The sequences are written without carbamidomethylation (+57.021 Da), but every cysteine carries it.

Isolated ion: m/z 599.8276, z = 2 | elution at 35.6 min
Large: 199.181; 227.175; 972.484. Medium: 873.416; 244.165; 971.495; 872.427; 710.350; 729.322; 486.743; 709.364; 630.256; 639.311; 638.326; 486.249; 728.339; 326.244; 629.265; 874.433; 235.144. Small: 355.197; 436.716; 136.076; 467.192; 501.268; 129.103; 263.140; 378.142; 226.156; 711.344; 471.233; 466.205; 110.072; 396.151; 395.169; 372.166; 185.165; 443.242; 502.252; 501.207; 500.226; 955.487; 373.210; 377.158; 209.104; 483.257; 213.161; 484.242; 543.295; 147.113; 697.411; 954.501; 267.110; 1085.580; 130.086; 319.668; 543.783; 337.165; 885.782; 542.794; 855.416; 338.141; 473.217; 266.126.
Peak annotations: 147.113 (y1 +K), 244.165 (y2 +P), 373.210 (y3 +E), 502.252 (y4 +Q[Deamidated]), 639.311 (y5 +H), 710.350 (y6 +A), 873.416 (y7 +Y), 972.484 (y8 +V), 486.743 (y8^2), 1085.580 (y9 +I), 543.295 (y9^2), 227.175 (b2 +LI), 326.244 (b3 +V), 697.411 (b6 +YAH), 955.487 (b8 +Q[Deamidated]E), 129.103 (y1-18), 130.086 (y1-17), 226.156 (y2-18), 355.197 (y3-18), 484.242 (y4-18), 855.416 (y7-18), 199.181 (a2), 185.165 (int(IV-28)), 209.104 (int(AH)), 213.161 (int(IV)), 235.144 (int(VY-28)), 263.140 (int(VY)), 267.110 (int(HQ[Deamidated])), 372.166 (int(YAH)), 378.142 (int(HQ[Deamidated]E-18)), 396.151 (int(HQ[Deamidated]E)), 467.192 (int(AHQ[Deamidated]E)), 471.233 (int(VYAH)), 501.207 (int(YAHQ[Deamidated])), 110.072 (Imm-H), 136.076 (Imm-Y)
Top hit: LIVYAHQ[Deamidated]EPK (0.55); or LIVYAHQEPK via the M+1 peak (0.40)
Protein's organism: Homo sapiens
Measured neutral mass: 1197.641 Da

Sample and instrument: The biological material was derived from Homo sapiens. For these spectra the fragmentation method was HCD.